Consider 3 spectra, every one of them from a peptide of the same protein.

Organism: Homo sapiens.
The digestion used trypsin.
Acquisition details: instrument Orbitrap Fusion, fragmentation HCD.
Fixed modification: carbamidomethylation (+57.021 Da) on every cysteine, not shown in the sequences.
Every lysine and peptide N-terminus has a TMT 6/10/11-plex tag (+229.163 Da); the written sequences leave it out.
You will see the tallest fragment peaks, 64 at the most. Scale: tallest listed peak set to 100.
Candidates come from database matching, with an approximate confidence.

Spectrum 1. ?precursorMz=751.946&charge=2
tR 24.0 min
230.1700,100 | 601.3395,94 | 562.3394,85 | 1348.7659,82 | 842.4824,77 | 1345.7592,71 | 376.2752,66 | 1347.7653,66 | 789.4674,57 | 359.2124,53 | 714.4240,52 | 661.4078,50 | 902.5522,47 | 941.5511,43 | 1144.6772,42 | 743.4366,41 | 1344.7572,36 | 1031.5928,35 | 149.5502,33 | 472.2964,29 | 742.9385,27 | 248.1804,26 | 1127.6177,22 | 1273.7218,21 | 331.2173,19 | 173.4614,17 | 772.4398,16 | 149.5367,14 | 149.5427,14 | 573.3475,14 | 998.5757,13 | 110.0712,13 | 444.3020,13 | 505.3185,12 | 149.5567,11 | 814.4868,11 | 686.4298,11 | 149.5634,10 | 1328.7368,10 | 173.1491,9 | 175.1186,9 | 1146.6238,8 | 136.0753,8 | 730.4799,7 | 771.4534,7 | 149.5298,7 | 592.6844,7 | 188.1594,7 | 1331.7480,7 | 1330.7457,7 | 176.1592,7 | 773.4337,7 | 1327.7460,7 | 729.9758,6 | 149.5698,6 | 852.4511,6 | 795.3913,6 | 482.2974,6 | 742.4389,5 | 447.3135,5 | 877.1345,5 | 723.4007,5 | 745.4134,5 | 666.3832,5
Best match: ELEIQVGEK, 99%
Annotated peaks: {"whole tag": 230.1700, "a1": 331.2173, "b1": 359.2124, "y1": 376.2752, "a2": 444.3020, "b2": 472.2964, "y2": 505.3185, "y3": 562.3394, "a3": 573.3475, "b3": 601.3395, "y4": 661.4078, "a4": 686.4298, "b4": 714.4240, "precursor-H2O 2+": 742.9385, "precursor-NH3 2+": 743.4366, "y5-H2O": 771.4534, "y5-NH3": 772.4398, "y5": 789.4674, "a5": 814.4868, "b5": 842.4824, "y6": 902.5522, "b6": 941.5511, "b7": 998.5757, "y7": 1031.5928, "b8": 1127.6177, "y8": 1144.6772}

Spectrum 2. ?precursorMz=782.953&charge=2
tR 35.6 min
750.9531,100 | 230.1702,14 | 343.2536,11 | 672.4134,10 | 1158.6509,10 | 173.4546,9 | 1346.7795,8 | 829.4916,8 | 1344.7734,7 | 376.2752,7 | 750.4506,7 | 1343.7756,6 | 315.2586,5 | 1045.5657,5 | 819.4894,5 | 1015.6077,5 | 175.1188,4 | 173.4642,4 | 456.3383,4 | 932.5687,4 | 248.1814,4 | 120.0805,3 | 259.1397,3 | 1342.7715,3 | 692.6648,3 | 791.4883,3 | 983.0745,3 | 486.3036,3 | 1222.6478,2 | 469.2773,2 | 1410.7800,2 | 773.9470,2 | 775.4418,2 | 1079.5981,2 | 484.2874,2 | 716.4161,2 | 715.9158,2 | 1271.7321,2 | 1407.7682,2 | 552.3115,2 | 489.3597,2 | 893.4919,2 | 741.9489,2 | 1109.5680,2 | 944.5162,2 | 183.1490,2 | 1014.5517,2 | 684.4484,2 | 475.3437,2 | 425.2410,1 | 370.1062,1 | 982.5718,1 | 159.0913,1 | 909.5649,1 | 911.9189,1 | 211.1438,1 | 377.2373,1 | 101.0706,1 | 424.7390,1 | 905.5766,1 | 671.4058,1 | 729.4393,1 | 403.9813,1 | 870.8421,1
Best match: IITDFLM(ox)PLTR, 99%
Annotated peaks: {"imm. F": 120.0805, "y1": 175.1188, "whole tag": 230.1702, "y2-NH3": 259.1397, "a1": 315.2586, "b1": 343.2536, "b2": 456.3383, "y4-NH3": 469.2773, "y4": 486.3036, "b4": 672.4134, "precursor-CH4SO 2+": 750.9531, "precursor-H2O 2+": 773.9470, "a5": 791.4883, "b5": 819.4894, "y7-CH4SO": 829.4916, "y7": 893.4919, "b6": 932.5687, "y8-CH4SO": 944.5162, "b7-CH4SO": 1015.6077, "y9-CH4SO": 1045.5657, "b7": 1079.5981, "y9": 1109.5680, "b8-H2O": 1158.6509, "y10": 1222.6478, "b9-H2O": 1271.7321}

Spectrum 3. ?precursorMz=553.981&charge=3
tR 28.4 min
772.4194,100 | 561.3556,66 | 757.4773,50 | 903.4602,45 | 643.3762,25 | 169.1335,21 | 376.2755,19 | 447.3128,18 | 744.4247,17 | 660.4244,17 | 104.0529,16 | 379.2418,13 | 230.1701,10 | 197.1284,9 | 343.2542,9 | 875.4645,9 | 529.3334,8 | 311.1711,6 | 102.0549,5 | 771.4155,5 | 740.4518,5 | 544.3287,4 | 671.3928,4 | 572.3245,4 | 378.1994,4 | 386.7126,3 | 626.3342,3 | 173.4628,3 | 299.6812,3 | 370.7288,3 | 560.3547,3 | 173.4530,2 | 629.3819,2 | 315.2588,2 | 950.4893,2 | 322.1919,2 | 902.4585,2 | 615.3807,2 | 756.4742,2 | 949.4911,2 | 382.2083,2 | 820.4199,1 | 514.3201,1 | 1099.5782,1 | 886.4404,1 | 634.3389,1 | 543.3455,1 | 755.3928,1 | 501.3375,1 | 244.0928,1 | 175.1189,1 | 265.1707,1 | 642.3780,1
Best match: LWNEMPVNAK, 99%
Annotated peaks: {"imm. E": 102.0549, "imm. M": 104.0529, "internal PV-CO": 169.1335, "internal PV": 197.1284, "whole tag": 230.1701, "internal NE": 244.0928, "internal PVN": 311.1711, "a1": 315.2588, "b1": 343.2542, "y5-NH3 2+": 370.7288, "y1": 376.2755, "y5 2+": 379.2418, "internal PVNA": 382.2083, "y2": 447.3128, "a2": 501.3375, "b2": 529.3334, "y3-H2O": 543.3455, "y3-NH3": 544.3287, "y3": 561.3556, "a3": 615.3807, "b3": 643.3762, "y4": 660.4244, "y5-NH3": 740.4518, "a4": 744.4247, "b4-NH3": 755.3928, "y5": 757.4773, "b4": 772.4194, "a5": 875.4645, "b5-NH3": 886.4404, "b5": 903.4602, "b7": 1099.5782}

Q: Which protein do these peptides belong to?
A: EF-hand calcium-binding domain-containing protein 6 (EFCAB6, Q5THR3).